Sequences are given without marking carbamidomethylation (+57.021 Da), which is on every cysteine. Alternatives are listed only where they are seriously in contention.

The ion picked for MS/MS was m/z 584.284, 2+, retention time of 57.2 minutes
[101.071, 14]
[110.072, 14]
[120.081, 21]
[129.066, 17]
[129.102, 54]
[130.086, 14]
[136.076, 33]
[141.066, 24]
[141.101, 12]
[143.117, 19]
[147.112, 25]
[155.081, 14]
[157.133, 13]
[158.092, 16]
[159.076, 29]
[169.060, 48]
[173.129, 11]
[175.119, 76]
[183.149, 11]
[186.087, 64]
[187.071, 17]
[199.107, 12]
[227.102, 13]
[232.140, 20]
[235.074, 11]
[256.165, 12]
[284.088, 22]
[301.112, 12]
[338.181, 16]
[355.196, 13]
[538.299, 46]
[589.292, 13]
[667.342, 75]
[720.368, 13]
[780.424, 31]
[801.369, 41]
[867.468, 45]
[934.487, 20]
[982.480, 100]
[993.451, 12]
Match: GQDSIESLYR, probability 0.99
Molecular formula: C49H78N14O19
Calculated mass: 1166.5568 Da
Matched intensity: 53%
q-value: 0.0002
Stretches of unproven order: G1-Q2, S7-L8
Assigned peaks:
[101.071, 14] (imm(Q))
[110.072, 14] (?)
[120.081, 21] (?)
[129.066, 17] (?)
[129.102, 54] (?)
[130.086, 14] (?)
[136.076, 33] (imm(Y))
[141.066, 24] (?)
[141.101, 12] (?)
[143.117, 19] (?)
[147.112, 25] (?)
[155.081, 14] (?)
[157.133, 13] (?)
[158.092, 16] (a2)
[159.076, 29] (?)
[169.060, 48] (b2-NH3)
[173.129, 11] (?)
[175.119, 76] (y1)
[183.149, 11] (?)
[186.087, 64] (b2)
[187.071, 17] (?)
[199.107, 12] (?)
[227.102, 13] (?)
[232.140, 20] (?)
[235.074, 11] (?)
[256.165, 12] (?)
[284.088, 22] (b3-NH3)
[301.112, 12] (b3)
[338.181, 16] (y2)
[355.196, 13] (?)
[538.299, 46] (y4)
[589.292, 13] (?)
[667.342, 75] (y5)
[720.368, 13] (?)
[780.424, 31] (y6)
[801.369, 41] (?)
[867.468, 45] (?)
[934.487, 20] (?)
[982.480, 100] (y8)
[993.451, 12] (b9)

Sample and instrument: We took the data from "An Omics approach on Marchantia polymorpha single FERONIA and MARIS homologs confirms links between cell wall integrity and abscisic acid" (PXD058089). This sample is of Marchantia polymorpha origin. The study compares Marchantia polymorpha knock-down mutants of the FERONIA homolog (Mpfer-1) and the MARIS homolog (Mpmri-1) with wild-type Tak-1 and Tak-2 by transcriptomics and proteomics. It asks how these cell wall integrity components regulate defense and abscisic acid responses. Experimental condition: run type: fraction series; material: thallus with rhizoids; pooled conditions: Tak-1, Tak-2, Mpfer-1, Mpmri-1; extract: strong cation exchange fractionation; fraction: SCX fraction 6. The proteins were cleaved with trypsin. Instrument: Q Exactive Plus (fragmentation by HCD).